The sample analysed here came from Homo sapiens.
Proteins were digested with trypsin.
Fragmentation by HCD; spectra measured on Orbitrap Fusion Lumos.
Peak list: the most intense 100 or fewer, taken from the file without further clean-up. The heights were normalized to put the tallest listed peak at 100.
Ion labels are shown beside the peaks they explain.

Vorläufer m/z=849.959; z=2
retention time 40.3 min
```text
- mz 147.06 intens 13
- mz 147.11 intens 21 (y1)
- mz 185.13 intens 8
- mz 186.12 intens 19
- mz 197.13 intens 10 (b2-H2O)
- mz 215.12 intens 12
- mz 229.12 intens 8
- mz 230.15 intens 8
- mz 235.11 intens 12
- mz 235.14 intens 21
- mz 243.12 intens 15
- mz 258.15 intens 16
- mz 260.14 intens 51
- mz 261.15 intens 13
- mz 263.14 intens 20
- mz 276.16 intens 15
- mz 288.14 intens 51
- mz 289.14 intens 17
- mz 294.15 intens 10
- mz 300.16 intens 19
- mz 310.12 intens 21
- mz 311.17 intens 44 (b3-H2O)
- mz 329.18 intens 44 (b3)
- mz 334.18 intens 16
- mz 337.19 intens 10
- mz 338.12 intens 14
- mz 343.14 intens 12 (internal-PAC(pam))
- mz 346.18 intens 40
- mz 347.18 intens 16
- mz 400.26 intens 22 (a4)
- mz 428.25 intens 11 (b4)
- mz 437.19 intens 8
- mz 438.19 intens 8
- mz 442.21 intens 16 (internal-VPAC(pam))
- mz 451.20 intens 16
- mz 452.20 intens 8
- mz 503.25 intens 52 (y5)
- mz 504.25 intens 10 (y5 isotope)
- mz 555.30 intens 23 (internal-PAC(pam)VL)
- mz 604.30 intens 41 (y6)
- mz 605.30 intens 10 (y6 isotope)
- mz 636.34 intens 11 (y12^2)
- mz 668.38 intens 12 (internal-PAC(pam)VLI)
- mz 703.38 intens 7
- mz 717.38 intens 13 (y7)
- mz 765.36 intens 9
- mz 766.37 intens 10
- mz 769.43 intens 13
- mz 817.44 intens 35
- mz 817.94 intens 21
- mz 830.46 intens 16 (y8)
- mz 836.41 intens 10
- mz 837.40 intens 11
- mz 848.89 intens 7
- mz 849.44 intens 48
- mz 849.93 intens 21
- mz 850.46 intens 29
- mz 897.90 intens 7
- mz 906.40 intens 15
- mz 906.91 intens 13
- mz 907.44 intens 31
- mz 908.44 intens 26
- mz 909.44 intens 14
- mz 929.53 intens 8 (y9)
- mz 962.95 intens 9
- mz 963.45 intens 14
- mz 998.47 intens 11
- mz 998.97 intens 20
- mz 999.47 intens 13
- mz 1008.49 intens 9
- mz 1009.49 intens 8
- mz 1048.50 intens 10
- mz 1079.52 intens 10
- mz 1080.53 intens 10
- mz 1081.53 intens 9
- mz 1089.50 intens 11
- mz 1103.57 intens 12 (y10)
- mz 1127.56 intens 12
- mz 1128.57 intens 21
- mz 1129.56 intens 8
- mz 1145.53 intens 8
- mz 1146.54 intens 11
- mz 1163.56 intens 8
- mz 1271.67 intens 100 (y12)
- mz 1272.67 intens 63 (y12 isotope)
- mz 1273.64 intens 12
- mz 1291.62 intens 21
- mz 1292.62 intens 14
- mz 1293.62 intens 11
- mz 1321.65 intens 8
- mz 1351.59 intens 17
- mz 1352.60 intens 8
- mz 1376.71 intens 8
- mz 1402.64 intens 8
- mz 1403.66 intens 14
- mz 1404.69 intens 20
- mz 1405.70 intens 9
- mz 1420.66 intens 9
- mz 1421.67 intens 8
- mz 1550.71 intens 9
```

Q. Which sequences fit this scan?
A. LTNVPAC(pam)VLITPGDSK (confidence 0.90)

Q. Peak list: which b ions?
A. b3 and b4.

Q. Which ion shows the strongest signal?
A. m/z 1271.67 is y12: the last 12 residues (PACVLITPGDSK), charge 1+.

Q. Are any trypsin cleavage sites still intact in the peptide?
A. None were missed.